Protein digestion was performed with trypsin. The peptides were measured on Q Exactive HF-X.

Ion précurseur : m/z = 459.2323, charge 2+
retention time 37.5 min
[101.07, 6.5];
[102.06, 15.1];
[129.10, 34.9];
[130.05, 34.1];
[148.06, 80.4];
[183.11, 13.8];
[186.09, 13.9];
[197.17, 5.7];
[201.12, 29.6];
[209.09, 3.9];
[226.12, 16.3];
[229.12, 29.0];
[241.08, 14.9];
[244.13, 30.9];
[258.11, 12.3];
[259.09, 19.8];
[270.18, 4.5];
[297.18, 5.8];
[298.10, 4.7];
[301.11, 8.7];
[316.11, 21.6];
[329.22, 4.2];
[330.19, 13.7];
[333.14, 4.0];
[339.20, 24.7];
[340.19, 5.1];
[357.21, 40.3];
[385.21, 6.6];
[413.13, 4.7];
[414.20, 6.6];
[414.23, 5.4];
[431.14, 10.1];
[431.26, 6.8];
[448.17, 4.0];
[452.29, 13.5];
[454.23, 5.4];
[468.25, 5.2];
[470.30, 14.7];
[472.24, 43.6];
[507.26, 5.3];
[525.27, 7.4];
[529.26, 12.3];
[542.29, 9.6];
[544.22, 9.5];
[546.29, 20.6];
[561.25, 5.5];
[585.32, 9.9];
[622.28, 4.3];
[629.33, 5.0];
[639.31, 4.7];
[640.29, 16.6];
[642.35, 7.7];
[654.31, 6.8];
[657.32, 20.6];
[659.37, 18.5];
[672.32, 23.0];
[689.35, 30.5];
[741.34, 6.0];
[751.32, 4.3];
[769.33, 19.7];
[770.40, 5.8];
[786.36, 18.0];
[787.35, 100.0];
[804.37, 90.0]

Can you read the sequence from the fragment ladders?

The precursor at m/z 459.2323, charge 2+, has a neutral mass of 916.450 Da.

y-ion ladder, read starting at the C-terminus, from H2O plus a proton (19.018):
y1 148.06: +129.04 = E
y3 333.14: +185.08 = a gap (could be A + N, or G + Q, in either order)
y4 448.17: +115.03 = D
y5 561.25: +113.08 = L/I
y6 689.35: +128.10 = K
y7 804.37: +115.02 = D
From the last y ion up to MH+: 113.09 = L/I

The b ladder begins at 1.007 (a proton) and is read from the N-terminus:
b2 229.12: +228.11 = a gap (could be D + L/I, or E + V, or M + P, in either order)
b3 357.21: +128.09 = K
b4 470.30: +113.09 = L/I
b5 585.32: +115.02 = D
b6 642.35: +57.03 = G
b7 770.40: +128.05 = Q
Beyond the last b ion, up to the whole peptide (MH+, less water): 129.05 = E

Answer: the peptide is IDKLDGQE, with calculated mass 916.450 Da. The masses do not tell L from I, so that choice is not read from the ladders.

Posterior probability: 0.99
Ion assignments:
787.35 → y7-NH3
804.37 → y7
148.06 → y1
472.24 → DKLD internal
357.21 → b3
130.05 → y1-H2O
244.13 → DK internal
689.35 → y6
201.12 → a2
229.12 → b2
339.20 → b3-H2O
672.32 → y6-NH3
316.11 → y3-NH3
259.09 → y2-NH3
786.36 → y7-H2O
102.06 → imm. E
470.30 → b4
186.09 → GQ internal
452.29 → b4-H2O
258.11 → y2-H2O
431.14 → y4-NH3
585.32 → b5
544.22 → y5-NH3
301.11 → DGQ internal
642.35 → b6
414.20 → LDGQ internal
101.07 → imm. Q
770.40 → b7
561.25 → y5
414.23 → KLDG internal
340.19 → b3-NH3
329.22 → a3
333.14 → y3
448.17 → y4